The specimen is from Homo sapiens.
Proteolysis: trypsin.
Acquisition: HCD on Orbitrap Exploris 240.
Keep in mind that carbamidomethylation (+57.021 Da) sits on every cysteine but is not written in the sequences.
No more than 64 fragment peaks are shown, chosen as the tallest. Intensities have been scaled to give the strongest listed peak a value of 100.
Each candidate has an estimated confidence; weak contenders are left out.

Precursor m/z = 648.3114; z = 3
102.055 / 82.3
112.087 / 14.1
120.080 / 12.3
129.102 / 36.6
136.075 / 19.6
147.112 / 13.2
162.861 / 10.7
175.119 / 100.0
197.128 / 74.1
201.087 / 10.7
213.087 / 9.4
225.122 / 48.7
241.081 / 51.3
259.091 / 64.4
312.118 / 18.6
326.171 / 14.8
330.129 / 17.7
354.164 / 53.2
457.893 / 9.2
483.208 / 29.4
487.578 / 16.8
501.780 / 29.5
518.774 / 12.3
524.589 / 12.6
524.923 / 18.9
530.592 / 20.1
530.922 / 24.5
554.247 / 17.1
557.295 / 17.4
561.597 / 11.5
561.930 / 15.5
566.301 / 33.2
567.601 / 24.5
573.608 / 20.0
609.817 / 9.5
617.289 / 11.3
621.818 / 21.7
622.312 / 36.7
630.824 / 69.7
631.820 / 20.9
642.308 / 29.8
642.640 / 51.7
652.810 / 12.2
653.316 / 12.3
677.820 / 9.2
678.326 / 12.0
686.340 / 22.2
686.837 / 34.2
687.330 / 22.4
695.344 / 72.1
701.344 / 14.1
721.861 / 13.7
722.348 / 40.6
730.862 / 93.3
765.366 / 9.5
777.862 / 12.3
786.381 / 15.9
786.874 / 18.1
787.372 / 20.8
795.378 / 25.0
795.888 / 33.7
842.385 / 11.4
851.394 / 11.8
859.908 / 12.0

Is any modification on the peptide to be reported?
Yes. Modification entry: cyclisation to pyroglutamate on the N-terminus.

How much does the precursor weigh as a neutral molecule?
Subtract 1.00728 from the m/z and multiply the result by 3: 1941.912 Da.

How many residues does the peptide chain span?
It contains 17 residues.

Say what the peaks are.
ion	m/z
y1 +R	175.119
y9(2+)	501.780
y10(2+) +E	566.301
y11(2+) +E	630.824
y12(2+) +E	695.344
y13(2+) +A	730.862
y14(2+) +E	795.378
y14(3+)	530.592
y15(2+) +E	859.908
y15(3+)	573.608
b2 +(pyro)-QL	225.122
b3 +E	354.164
b4 +E	483.208
b5 +A	554.247
y10-18(2+)	557.295
y11-18(2+)	621.818
y11-17(2+)	622.312
y12-18(2+)	686.340
y12-17(2+)	686.837
y13-18(2+)	721.861
y13-17(2+)	722.348
y14-18(2+)	786.381
y14-17(2+)	786.874
y15-17(2+)	851.394
a2	197.128
a3	326.171
precursor-18(3+)	642.308
precursor-17(3+)	642.640
int(EA)	201.087
int(EE-18)	241.081
int(EE)	259.091
int(EEA-18)	312.118
int(EEA)	330.129
E immonium	102.055
R-17 immonium	112.087
y14(3+) iso1	530.922
y14-17(2+) iso1	787.372

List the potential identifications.
(pyro)-QLEEAEEEATRANASRR [99%]